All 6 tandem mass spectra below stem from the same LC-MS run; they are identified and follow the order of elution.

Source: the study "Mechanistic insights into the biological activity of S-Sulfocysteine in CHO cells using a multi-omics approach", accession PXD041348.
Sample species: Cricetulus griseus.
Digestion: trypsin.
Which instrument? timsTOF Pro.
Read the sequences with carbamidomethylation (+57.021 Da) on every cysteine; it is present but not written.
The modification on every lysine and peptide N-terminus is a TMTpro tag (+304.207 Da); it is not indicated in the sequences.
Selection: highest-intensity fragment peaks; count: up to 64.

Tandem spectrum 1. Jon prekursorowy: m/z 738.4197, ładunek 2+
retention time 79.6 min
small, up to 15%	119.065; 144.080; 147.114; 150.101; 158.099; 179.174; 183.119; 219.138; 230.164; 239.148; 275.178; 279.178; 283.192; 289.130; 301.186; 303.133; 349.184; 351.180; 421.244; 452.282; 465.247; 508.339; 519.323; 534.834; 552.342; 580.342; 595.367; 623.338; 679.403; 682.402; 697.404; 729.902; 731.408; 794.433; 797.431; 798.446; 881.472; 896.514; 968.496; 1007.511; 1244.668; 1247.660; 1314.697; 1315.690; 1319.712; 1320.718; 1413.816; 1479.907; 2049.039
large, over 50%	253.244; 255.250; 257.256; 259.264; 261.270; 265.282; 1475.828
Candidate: FQVDSSGK (90%)
Elemental formula: C53[13C]14H108N12[15N]4O20
Theoretical neutral mass: 1474.8277 Da
Matched intensity: 25%
Source protein: MYG1 exonuclease isoform X1 (Myg1, G3HV49)
Protein's organism: Cricetulus griseus
Stretches of unproven order: G7-K8
Peak assignments: 508.339 (y2 +GK) | 595.367 (y3 +S) | 682.402 (y4 +S) | 797.431 (y5 +D) | 896.514 (y6 +V) | 452.282 (b1 +F) | 580.342 (b2 +Q) | 679.403 (b3 +V) | 794.433 (b4 +D) | 881.472 (b5 +S) | 968.496 (b6 +S) | 1007.511 (b7-H2O) | 552.342 (a2) | 729.902 (prec-NH3++) | 1475.828 (prec)

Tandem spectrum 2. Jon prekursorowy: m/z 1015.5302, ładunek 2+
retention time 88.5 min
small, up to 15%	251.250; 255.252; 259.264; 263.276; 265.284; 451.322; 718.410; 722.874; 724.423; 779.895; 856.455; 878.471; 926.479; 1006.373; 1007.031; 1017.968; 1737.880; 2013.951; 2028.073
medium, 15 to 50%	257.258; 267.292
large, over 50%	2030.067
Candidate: EVNAVNCNTSWK (90%)
Elemental formula: C75[13C]14H142N20[15N]4O27S
Theoretical neutral mass: 2029.0548 Da
Matched intensity: 46%
Stretches of unproven order: E1-A4, V5-T9, S10-W11
Peak assignments: 451.322 (y1 +K) | 724.423 (y3 +SW) | 718.410 (b4) | 1007.031 (prec-NH3++) | 2030.067 (prec)

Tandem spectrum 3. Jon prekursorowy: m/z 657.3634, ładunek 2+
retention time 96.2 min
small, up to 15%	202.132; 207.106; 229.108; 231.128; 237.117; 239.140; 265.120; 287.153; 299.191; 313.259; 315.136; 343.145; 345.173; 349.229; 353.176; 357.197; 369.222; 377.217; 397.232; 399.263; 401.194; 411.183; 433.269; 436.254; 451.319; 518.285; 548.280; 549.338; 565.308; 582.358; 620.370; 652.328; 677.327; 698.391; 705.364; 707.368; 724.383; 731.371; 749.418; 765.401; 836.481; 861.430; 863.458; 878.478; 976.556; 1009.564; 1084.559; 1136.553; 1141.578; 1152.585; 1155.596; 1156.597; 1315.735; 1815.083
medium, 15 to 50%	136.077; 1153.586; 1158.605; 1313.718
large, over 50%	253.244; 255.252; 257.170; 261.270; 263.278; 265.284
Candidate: MLAENLYR (90%)
Elemental formula: C52[13C]7H97N13[15N]2O16S
Theoretical neutral mass: 1312.7134 Da
Matched intensity: 13%
Stretches of unproven order: Y7-R8
Peak assignments: 565.308 (y4) | 878.478 (y7 +LAE) | 436.254 (b1 +M) | 549.338 (b2 +L) | 620.370 (b3 +A) | 749.418 (b4 +E) | 863.458 (b5 +N) | 976.556 (b6 +L) | 548.280 (y4-NH3) | 677.327 (y5-NH3) | 1313.718 (prec) | 136.077 (imm. Y)

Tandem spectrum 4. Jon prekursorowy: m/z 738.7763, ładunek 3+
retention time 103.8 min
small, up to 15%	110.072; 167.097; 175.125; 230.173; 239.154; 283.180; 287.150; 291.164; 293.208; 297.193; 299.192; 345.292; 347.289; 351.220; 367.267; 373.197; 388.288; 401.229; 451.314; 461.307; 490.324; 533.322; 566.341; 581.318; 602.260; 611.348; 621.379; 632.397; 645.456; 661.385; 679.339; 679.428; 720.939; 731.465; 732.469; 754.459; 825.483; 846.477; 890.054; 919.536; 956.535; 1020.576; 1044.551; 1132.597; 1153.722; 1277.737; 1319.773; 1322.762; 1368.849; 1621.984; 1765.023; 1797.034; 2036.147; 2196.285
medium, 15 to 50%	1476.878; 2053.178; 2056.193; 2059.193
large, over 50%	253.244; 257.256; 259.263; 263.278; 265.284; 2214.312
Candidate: LDVVDQEKIDK (90%)
Elemental formula: C80[13C]21H171N17[15N]6O30
Theoretical neutral mass: 2213.3089 Da
Matched intensity: 15%
Stretches of unproven order: Q6-K8
Peak assignments: 451.314 (y1 +K) | 566.341 (y2 +D) | 679.428 (y3 +I) | 1368.849 (y6 +QEK) | 1797.034 (y10) | 533.322 (b2 +LD) | 632.397 (b3 +V) | 731.465 (b4 +V) | 846.477 (b5 +D) | 956.535 (b6-H2O) | 2214.312 (prec)

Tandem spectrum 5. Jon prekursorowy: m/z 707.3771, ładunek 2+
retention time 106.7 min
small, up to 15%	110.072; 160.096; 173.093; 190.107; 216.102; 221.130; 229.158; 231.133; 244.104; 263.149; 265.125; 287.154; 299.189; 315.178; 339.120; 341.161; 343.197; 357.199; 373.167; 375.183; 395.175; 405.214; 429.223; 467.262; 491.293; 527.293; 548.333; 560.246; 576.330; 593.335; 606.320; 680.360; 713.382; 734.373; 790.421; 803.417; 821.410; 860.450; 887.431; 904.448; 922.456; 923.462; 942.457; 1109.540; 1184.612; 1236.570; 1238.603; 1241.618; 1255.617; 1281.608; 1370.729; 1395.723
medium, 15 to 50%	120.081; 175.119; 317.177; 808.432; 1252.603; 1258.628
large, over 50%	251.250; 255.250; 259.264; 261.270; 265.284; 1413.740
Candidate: WDQSTFLGR (90%)
Elemental formula: C58[13C]7H97N15[15N]2O18
Theoretical neutral mass: 1412.7373 Da
Matched intensity: 27%
Stretches of unproven order: F6-G8
Peak assignments: 175.119 (y1 +R) | 593.335 (y5) | 808.432 (y7 +QS) | 923.462 (y8 +D) | 491.293 (b1 +W) | 606.320 (b2 +D) | 734.373 (b3 +Q) | 821.410 (b4 +S) | 922.456 (b5 +T) | 790.421 (y7-H2O) | 904.448 (b5-H2O) | 1413.740 (prec) | 120.081 (imm. F)

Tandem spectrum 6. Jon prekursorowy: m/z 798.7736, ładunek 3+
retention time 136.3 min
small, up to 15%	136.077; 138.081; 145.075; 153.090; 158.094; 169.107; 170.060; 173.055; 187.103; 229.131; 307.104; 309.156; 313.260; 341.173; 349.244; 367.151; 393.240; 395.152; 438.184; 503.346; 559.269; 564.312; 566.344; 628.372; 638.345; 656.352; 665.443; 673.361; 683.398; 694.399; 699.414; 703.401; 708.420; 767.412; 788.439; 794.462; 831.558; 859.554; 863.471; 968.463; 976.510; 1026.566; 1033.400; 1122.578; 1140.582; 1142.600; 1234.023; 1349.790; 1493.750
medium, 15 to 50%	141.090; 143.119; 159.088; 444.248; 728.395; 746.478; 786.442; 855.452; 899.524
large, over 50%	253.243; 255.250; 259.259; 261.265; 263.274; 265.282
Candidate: YTSAAGIGDLNQLSAAIPATR (90%)
Elemental formula: C98[13C]7H173N27[15N]2O34
Theoretical neutral mass: 2393.2875 Da
Matched intensity: 17%
Stretches of unproven order: Y1-S3, A4-G6, I7-D9, L10-Q12, A16-I17, P18-R21
Peak assignments: 444.248 (y4) | 628.372 (y6 +AI) | 699.414 (y7 +A) | 786.442 (y8 +S) | 899.524 (y9 +L) | 656.352 (b3 +YTS) | 855.452 (b6 +AAG) | 1140.582 (b9 +IGD) | 158.094 (y1-NH3) | 638.345 (b3-H2O) | 1122.578 (b9-H2O) | 136.077 (imm. Y)